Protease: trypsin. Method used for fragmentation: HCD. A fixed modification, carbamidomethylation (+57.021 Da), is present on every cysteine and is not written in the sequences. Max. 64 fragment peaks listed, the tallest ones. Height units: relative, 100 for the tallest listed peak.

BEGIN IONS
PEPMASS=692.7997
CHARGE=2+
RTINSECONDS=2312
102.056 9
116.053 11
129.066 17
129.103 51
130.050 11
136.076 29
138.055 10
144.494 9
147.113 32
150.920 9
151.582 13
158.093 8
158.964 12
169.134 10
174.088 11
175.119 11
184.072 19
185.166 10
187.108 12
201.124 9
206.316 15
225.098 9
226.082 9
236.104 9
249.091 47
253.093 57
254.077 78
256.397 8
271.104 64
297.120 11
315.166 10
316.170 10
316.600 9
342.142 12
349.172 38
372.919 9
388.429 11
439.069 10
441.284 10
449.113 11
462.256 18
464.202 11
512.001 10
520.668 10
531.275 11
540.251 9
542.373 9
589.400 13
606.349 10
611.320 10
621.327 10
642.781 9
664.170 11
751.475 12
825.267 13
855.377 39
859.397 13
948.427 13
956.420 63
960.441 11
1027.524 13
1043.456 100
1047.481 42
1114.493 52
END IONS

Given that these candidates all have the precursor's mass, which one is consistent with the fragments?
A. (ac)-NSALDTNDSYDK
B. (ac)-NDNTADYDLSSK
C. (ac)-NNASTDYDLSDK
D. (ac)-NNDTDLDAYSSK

Answer: C

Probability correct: 99%
Peak annotations:
147.113  y1
349.172  y3
462.256  y4
855.377  y7
956.420  y8
1043.456  y9
1114.493  y10
271.104  b2
342.142  b3
129.103  y1-H2O
253.093  b2-H2O
254.077  b2-NH3
129.066  a1
201.124  int. LS
136.076  Y immonium